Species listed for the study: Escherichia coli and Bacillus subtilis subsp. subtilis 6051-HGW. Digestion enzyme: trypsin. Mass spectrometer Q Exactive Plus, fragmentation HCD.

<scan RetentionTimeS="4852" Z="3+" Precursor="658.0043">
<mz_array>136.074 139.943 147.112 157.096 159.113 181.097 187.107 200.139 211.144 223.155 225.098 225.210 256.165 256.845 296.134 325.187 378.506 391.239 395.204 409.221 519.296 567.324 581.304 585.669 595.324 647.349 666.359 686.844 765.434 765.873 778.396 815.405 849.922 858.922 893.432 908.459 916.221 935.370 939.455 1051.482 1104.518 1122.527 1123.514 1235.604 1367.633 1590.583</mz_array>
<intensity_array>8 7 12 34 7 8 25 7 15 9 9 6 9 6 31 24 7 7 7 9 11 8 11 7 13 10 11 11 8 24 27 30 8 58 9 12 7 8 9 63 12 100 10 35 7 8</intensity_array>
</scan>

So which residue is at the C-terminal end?
Residue: lysine (K).

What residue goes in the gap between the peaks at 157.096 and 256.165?
The residue matching the gap of 99.069 is valine (V), residue mass 99.068.

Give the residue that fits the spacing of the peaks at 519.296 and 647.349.
The match is glutamine (Q): gap 128.053, residue mass 128.059.

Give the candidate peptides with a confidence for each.
GVVSVASHIAGTDMQQMIK (0.99)

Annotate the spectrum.
- 147.112: y1
- 391.239: y3
- 519.296: y4
- 647.349: y5
- 778.396: y6
- 893.432: y7
- 1051.482: y9
- 1122.527: y10
- 1235.604: y11
- 686.844: y12^2+
- 765.873: y14^2+
- 815.405: y15^2+
- 858.922: y16^2+
- 908.459: y17^2+
- 157.096: b2
- 256.165: b3
- 1104.518: y10-H2O
- 849.922: y16-H2O^2+
- 325.187: b4-H2O
- 159.113: VS-CO internal
- 187.107: VS internal
- 225.098: SH internal
- 296.134: ASH internal
- 395.204: VASH internal
- 409.221: ASHI internal

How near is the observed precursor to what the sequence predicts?
Calculation gives m/z 658.0045, hence an error of -0.4 ppm.

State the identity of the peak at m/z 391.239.
For m/z 391.239, the assignment is y3: the last 3 residues (MIK), charge 1+.

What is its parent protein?
4-hydroxy-tetrahydrodipicolinate synthase (dapA, Q04796, Bacillus subtilis), residues 203 to 221.